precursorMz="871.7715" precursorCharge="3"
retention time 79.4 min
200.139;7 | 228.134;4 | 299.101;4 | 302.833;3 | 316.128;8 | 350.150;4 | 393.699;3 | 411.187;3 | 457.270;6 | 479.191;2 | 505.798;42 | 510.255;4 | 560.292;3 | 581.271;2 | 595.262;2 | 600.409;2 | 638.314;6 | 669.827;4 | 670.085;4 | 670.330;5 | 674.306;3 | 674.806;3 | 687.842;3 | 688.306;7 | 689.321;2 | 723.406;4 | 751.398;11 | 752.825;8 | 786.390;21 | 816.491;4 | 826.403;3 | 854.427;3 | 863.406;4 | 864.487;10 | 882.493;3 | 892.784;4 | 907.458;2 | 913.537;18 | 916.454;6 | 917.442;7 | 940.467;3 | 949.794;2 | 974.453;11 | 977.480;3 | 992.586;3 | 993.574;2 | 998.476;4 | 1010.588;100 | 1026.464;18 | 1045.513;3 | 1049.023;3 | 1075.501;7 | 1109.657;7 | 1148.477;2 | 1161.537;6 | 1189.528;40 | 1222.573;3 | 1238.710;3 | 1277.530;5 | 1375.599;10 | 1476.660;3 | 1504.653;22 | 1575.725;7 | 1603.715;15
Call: NLGYRDSGYYWEVPPSEVQLLK - 90%
Modified residues: none
Chemical formula: C121H177N29O36
Calculated mass: 2612.2911 Da
Mass error: +0.6 ppm
Matched intensity: 70%
Bonds covered: 10 of 21
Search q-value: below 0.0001
Species: Mus musculus
Explained peaks:
200.139: a2
228.134: b2
316.128: int WE
350.150: int YW
411.187: int PPSE
457.270: y8^2+
479.191: int YWE
505.798: y9^2+
510.255: int PPSEV
595.262: b10^2+
600.409: y5
638.314: int PPSEVQ
688.306: b11^2+
752.825: b12^2+
816.491: y7
863.406: b8
913.537: y8
992.586: y9-H2O
998.476: a9
1010.588: y9
1026.464: b9
1109.657: y10
1161.537: a10
1189.528: b10
1238.710: y11
1375.599: b11
1476.660: a12
1504.653: b12
1575.725: a13
1603.715: b13

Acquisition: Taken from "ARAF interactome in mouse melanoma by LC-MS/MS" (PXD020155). Material from Mus musculus was analysed. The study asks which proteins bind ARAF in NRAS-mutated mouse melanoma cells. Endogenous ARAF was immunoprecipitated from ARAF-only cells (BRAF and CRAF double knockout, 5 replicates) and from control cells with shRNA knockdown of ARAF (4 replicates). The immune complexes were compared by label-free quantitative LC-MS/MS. Conditions of this sample: strain: NRAS-mutated mouse melanoma cells; material: cultured melanoma cells; medium: HAM F-12 with 10% fetal bovine serum; extract: anti-ARAF immunoprecipitation, on-bead tryptic digest. Protein digestion was performed with trypsin. For these measurements the instrument was Q Exactive HF-X and fragmentation was done by HCD.